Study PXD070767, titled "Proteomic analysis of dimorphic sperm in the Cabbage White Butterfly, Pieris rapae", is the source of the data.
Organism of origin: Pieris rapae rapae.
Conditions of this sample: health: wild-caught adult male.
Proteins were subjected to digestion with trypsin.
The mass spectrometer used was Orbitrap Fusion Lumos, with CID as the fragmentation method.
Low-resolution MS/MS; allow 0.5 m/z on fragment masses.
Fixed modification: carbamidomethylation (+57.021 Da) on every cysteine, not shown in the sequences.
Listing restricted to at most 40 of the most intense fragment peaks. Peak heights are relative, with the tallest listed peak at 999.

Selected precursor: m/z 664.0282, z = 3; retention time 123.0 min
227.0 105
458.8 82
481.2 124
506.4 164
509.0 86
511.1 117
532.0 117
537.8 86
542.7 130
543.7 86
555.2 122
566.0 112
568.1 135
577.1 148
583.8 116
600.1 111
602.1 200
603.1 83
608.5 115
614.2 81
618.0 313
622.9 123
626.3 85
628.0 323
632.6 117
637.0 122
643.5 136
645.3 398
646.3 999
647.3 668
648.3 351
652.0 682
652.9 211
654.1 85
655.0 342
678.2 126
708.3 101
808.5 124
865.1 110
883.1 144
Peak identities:
577.1 → y5
678.2 → y6
506.4 → b9++
808.5 → b15++
865.1 → b16++
Assignment: LINEITDVLSTLTMALDK (high)
Mods: none
Chemical formula: C87H152N20O30S
Mass error: -3.8 ppm
Explained intensity: 9%
Bond coverage: 5 of 17
Source protein: Uncharacterized protein (PMACD_LOCUS11774, A0A821VER1)
Residues the ladder does not order: L1-L9, S10-L12, M14-A15, D17-K18